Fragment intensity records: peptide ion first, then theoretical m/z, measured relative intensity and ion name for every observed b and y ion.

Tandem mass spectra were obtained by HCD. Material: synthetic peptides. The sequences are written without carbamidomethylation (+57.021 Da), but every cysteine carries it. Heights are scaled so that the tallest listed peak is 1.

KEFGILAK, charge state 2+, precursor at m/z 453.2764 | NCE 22
147.11 = 0.221 y1+
218.15 = 0.145 y2+
258.14 = 0.050 b2+
331.23 = 0.095 y3+
405.21 = 0.028 b3+
462.23 = 0.006 b4+
501.34 = 0.091 y5+
575.32 = 0.106 b5+
648.41 = 0.611 y6+
688.40 = 0.143 b6+
759.44 = 0.291 b7+
777.45 = 1.000 y7+

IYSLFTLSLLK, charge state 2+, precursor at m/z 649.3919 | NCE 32
147.11 = 0.119 y1+
260.20 = 0.121 y2+
277.15 = 0.466 b2+
364.19 = 0.262 b3+
373.28 = 0.105 y3+
411.26 = 0.011 y7++
460.31 = 0.223 y4+
573.40 = 0.135 y5+
674.44 = 0.332 y6+
821.51 = 0.529 y7+
925.50 = 0.016 b8+
934.60 = 0.178 y8+
1021.63 = 1.000 y9+
1038.59 = 0.012 b9+
1184.69 = 0.199 y10+

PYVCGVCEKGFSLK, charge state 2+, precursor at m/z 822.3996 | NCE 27
147.11 = 0.114 y1+
260.20 = 0.084 y2+
261.12 = 1.000 b2+
347.23 = 0.202 y3+
360.19 = 0.460 b3+
494.30 = 0.028 y4+
520.22 = 0.193 b4+
551.32 = 0.208 y5+
577.24 = 0.086 b5+
642.81 = 0.260 y11++
676.31 = 0.203 b6+
679.41 = 0.112 y6+
692.34 = 0.577 y12++
749.35 = 0.029 b13++
773.87 = 0.323 y13++
808.46 = 0.101 y7+
836.34 = 0.038 b7+
965.39 = 0.075 b8+
968.49 = 0.384 y8+
1067.56 = 0.086 y9+
1093.48 = 0.059 b9+
1124.58 = 0.457 y10+
1150.50 = 0.023 b10+
1284.61 = 0.641 y11+
1297.57 = 0.078 b11+
1383.68 = 0.380 y12+
1497.69 = 0.050 b13+
1546.74 = 0.052 y13+

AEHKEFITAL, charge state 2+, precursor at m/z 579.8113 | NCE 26
132.10 = 0.218 y1+
201.09 = 0.090 b2+
203.14 = 0.493 y2+
304.19 = 0.239 y3+
338.15 = 0.143 b3+
371.68 = 0.016 b6++
417.27 = 0.032 y4+
428.22 = 0.123 b7++
466.24 = 0.057 b4+
478.75 = 0.481 b8++
479.77 = 0.532 y8++
514.26 = 1.000 b9++
544.29 = 0.054 y9++
564.34 = 0.013 y5+
595.28 = 0.096 b5+
742.35 = 0.208 b6+
821.48 = 0.111 y7+
855.44 = 0.595 b7+
956.48 = 0.389 b8+
958.54 = 0.124 y8+
1027.52 = 0.183 b9+

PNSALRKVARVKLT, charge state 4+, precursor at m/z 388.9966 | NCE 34
120.07 = 1.000 y1+
212.10 = 0.204 b2+
233.15 = 0.083 y2+
299.14 = 0.041 b3+
320.18 = 0.013 b6++
344.23 = 0.010 y6++
361.24 = 0.022 y3+
365.22 = 0.030 b10+++
370.17 = 0.016 b4+
398.25 = 0.014 b11+++
418.95 = 0.018 y11+++
440.95 = 0.136 b12+++
447.96 = 0.166 y12+++
485.98 = 0.170 y13+++
535.86 = 0.029 y9++
592.40 = 0.157 y10++
616.41 = 0.017 y5+
627.92 = 0.425 y11++
660.91 = 0.375 b12++
671.44 = 0.628 y12++
687.45 = 0.097 y6+
786.52 = 0.043 y7+
914.61 = 0.043 y8+

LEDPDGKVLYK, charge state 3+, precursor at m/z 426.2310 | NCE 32
147.11 = 0.303 y1+
243.13 = 0.167 b2+
310.18 = 0.309 y2+
354.23 = 0.086 y6++
358.16 = 0.077 b3+
411.74 = 0.067 y7++
423.26 = 0.175 y3+
460.27 = 1.000 y8++
517.78 = 0.087 y9++
522.33 = 0.185 y4+
650.42 = 0.032 y5+
707.45 = 0.245 y6+
822.47 = 0.402 y7+
854.43 = 0.021 b8+
919.52 = 0.199 y8+

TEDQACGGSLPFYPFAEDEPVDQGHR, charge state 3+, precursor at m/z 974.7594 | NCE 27
175.12 = 0.077 y1+
231.10 = 0.198 b2+
249.13 = 0.011 y4++
312.18 = 0.020 y2+
346.12 = 0.128 b3+
369.20 = 0.081 y3+
404.71 = 0.111 y7++
469.23 = 0.019 y8++
474.18 = 0.150 b4+
497.26 = 0.244 y4+
526.74 = 0.035 y9++
545.22 = 0.215 b5+
591.26 = 0.035 y10++
612.28 = 0.094 y5+
626.78 = 0.083 y11++
700.32 = 0.037 y12++
705.25 = 0.071 b6+
711.35 = 0.029 y6+
748.84 = 1.000 y13++
762.27 = 0.027 b7+
808.41 = 0.435 y7+
819.29 = 0.033 b8+
830.37 = 0.309 y14++
903.91 = 0.022 y15++
906.33 = 0.076 b9+
937.45 = 0.206 y8+
952.43 = 0.923 y16++
1008.98 = 0.169 y17++
1019.41 = 0.160 b10+
1052.48 = 0.261 y9+
1052.49 = 0.261 y18++
1081.00 = 0.104 y19++
1109.51 = 0.371 y20++
1181.52 = 0.240 y10+
1189.53 = 0.339 y21++
1225.05 = 0.207 y22++
1252.56 = 0.159 y11+
1263.53 = 0.075 b12+
1289.08 = 0.012 y23++
1346.59 = 0.049 y24++
1399.62 = 0.074 y12+
1426.59 = 0.086 b13+
1496.68 = 0.512 y13+
1659.74 = 0.037 y14+
1903.86 = 0.076 y16+

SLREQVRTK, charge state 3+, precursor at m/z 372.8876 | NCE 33
147.11 = 0.580 y1+
179.12 = 0.123 b3++
243.64 = 0.080 b4++
248.16 = 0.120 y2+
357.22 = 0.267 b3+
404.26 = 0.371 y3+
458.77 = 0.963 y7++
486.27 = 0.315 b4+
503.33 = 0.310 y4+
515.31 = 1.000 y8++
760.43 = 0.121 y6+

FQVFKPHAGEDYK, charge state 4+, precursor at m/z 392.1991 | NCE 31
147.11 = 0.481 y1+
276.13 = 0.591 b2+
295.50 = 0.013 b7+++
310.18 = 1.000 y2+
319.18 = 0.016 b8+++
338.18 = 0.017 b9+++
374.21 = 0.019 b6++
375.20 = 0.168 b3+
397.86 = 0.021 y10+++
410.19 = 0.134 y7++
425.20 = 0.104 y3+
430.89 = 0.011 y11+++
442.74 = 0.015 b7++
458.71 = 0.207 y8++
478.26 = 0.028 b8++
506.77 = 0.082 b9++
522.76 = 0.059 y9++
554.25 = 0.022 y4+
571.29 = 0.023 b10++
611.27 = 0.209 y5+
628.81 = 0.014 b11++
682.30 = 0.221 y6+
819.36 = 0.068 y7+
884.48 = 0.015 b7+
916.42 = 0.145 y8+